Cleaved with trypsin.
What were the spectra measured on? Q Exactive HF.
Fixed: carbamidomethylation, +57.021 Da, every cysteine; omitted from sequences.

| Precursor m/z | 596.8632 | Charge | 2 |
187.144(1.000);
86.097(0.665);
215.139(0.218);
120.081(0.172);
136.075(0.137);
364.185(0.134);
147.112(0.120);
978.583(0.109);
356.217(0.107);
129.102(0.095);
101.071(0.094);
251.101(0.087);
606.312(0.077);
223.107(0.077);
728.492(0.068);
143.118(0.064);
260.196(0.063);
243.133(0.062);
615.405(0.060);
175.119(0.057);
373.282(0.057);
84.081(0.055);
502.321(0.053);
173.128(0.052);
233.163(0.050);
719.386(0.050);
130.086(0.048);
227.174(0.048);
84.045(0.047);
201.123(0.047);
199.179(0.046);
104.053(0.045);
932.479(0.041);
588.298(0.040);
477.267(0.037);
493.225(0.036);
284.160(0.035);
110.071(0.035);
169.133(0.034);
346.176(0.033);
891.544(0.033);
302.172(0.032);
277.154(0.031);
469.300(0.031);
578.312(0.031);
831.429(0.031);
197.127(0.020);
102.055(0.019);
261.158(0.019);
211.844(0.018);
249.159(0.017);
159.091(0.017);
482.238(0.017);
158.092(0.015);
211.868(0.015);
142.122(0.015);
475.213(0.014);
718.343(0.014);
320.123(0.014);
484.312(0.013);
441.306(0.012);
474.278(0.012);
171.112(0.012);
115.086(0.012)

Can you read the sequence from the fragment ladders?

The precursor ion at m/z 596.8632 carries charge 2+, so its neutral mass is 1191.712 Da.

y series, read from the C-terminus, beginning at water plus a proton (19.018):
y1 147.112: +128.094 = K
y2 260.196: +113.084 = L/I
y3 373.282: +113.086 = L/I
y4 502.321: +129.039 = E
y5 615.405: +113.084 = L/I
y6 728.492: +113.087 = L/I
y7 891.544: +163.052 = Y
y8 978.583: +87.039 = S
Delta (MH+ - last y): 214.14 = possibly L/I + T

b-ion series, N-terminus onward, starting at 1.007 (a proton):
b2 215.139: +214.132 = possibly L/I + T
b3 302.172: +87.033 = S
b5 578.312: +276.140 = possibly L/I + Y

Partial sequence: (214.132 Da)SYLLELLK. Mass does not tell L from I, so L stands for either.

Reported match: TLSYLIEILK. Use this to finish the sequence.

214.132: TL, 214.132 by calculation
Whole peptide: calculated 1191.711 Da, measured 1191.712.

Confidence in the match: 99%
Annotated peaks:
mz,ion
147.11,y1 +K
260.20,y2 +L
373.28,y3 +I
502.32,y4 +E
615.41,y5 +I
728.49,y6 +L
891.54,y7 +Y
978.58,y8 +S
215.14,b2 +TL
302.17,b3 +S
578.31,b5 +YL
129.10,y1-H2O
130.09,y1-NH3
484.31,y4-H2O
197.13,b2-H2O
284.16,b3-H2O
187.14,a2
173.13,internal-LS-CO
199.18,internal-LI-CO
201.12,internal-LS
223.11,internal-SY-CO
227.17,internal-LI
243.13,internal-IE
249.16,internal-YL-CO
251.10,internal-SY
277.15,internal-YL
346.18,internal-LSY-H2O
356.22,internal-LIE
364.19,internal-LSY
469.30,internal-LIEI
477.27,internal-LSYL
84.05,imm E-H2O
84.08,imm K-NH3
86.10,imm L/I
102.06,imm E
136.08,imm Y